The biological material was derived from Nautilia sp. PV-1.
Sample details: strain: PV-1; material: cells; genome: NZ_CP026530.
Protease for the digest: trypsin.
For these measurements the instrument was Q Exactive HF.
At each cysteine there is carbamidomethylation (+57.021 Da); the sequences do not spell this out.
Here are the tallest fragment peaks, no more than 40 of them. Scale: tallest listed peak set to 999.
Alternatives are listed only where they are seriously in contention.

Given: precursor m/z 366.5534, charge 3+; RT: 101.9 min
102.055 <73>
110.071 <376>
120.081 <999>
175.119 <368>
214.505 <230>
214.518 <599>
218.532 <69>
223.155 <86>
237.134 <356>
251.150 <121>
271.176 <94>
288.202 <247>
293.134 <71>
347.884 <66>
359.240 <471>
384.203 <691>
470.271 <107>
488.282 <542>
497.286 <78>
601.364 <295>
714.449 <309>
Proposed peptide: FVHIIEAIR
Est. probability: 0.99
Modifications: none
Elemental formula: C52H84N14O12
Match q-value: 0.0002
Order not shown by the fragments: F1-H3
Peak identities: 102.06: immonium E; 110.07: immonium H; 120.08: immonium F; 175.12: y1+; 223.16: internal HI-CO; 237.13: internal VH; 251.15: internal HI; 271.18: y2-NH3+; 288.20: y2+; 359.24: y3+; 384.20: b3+; 470.27: y4-H2O+; 488.28: y4+; 497.29: b4+; 601.36: y5+; 714.45: y6+